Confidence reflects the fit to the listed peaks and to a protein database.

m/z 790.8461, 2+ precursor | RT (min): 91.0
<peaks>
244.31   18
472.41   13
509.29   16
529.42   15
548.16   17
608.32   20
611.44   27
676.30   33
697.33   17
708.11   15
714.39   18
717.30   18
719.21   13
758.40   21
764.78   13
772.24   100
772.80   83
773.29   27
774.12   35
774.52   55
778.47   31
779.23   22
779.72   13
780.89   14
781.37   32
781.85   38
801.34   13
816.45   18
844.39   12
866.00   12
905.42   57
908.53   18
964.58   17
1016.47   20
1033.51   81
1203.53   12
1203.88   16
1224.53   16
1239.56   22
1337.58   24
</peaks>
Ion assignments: y2 (244.31), y4 (472.41), y5 (529.42), y7 (717.30), y8 (774.52), y9 (905.42), y10 (1033.51), y12 (1203.53), b5 (548.16), b6 (676.30), b12 (1224.53), b13 (1337.58), y10-NH3 (1016.47), prec-H2O++ (781.85)
Possible peptides:
* MMDGIQMGGMGDLPK [99%]
Molecular formula: C64H109N17O21S4 | Calculated monoisotopic mass: 1579.6867 Da | Precursor error: -5.7 ppm | Share of listed intensity explained: 39% | Bonds covered: 9 of 14 | From protein: Uncharacterized protein (AB1Y20_004056, A0AB34J8V3) | Residues: 155-169 | Species: Prymnesium parvum | Observed mass: 1579.678 Da | Residues the ladder does not order: M1-D3, G4-I5, G9-M10, P14-K15

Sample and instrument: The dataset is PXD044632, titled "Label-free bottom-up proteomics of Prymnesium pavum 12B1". In terms of species, the sample is from Prymnesium parvum. Recorded for this sample: strain: 12B1; material: lyophilized cell pellet; extract: tryptic peptides (urea/SDS lysate). Cleavage enzyme: trypsin. Instrument: Orbitrap Fusion; fragmentation: CID. Fragment tolerance: 0.5 m/z.